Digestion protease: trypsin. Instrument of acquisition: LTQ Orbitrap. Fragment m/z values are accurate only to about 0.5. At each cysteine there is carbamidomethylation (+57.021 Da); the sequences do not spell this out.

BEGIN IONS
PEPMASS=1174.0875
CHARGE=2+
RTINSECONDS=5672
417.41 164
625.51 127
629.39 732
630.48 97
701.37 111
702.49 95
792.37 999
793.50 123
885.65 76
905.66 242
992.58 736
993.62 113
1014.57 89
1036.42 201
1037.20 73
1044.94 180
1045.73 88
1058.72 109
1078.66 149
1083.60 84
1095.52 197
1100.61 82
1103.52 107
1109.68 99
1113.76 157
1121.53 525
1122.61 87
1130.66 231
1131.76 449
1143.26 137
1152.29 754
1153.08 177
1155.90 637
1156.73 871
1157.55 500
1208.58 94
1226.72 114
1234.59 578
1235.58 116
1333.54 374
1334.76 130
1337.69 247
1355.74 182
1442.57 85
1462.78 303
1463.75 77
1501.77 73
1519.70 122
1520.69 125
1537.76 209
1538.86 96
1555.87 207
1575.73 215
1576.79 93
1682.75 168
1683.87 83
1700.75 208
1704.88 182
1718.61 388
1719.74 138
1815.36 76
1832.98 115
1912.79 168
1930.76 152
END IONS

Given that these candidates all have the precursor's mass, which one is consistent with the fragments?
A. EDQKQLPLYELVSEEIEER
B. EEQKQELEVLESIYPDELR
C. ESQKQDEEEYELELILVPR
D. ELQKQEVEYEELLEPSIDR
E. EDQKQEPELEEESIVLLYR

Result: B, EEQKQELEVLESIYPDELR. Totals of matched b and y ions: 4 for A, 23 for B, 2 for C, 1 for D and 8 for E.

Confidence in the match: 99%
Assignments: 417.41 -> y(3) | 629.39 -> y(5) | 630.48 -> y(5) isotope | 792.37 -> y(6) | 793.50 -> y(6) isotope | 885.65 -> b(7) | 905.66 -> y(7) | 992.58 -> y(8) | 993.62 -> y(8) isotope | 1014.57 -> b(8) | 1095.52 -> b(9)-H2O | 1103.52 -> y(9)-H2O | 1109.68 -> y(18) 2+ | 1113.76 -> b(9) | 1121.53 -> y(9) | 1122.61 -> y(9) isotope | 1208.58 -> b(10)-H2O | 1226.72 -> b(10) | 1234.59 -> y(10) | 1235.58 -> y(10) isotope | 1333.54 -> y(11) | 1337.69 -> b(11)-H2O | 1355.74 -> b(11) | 1442.57 -> b(12) | 1462.78 -> y(12) | 1463.75 -> y(12) isotope | 1537.76 -> b(13)-H2O | 1555.87 -> b(13) | 1575.73 -> y(13) | 1576.79 -> y(13) isotope | 1700.75 -> b(14)-H2O | 1704.88 -> y(14) | 1718.61 -> b(14) | 1719.74 -> b(14) isotope | 1832.98 -> y(15) | 1912.79 -> b(16)-H2O | 1930.76 -> b(16)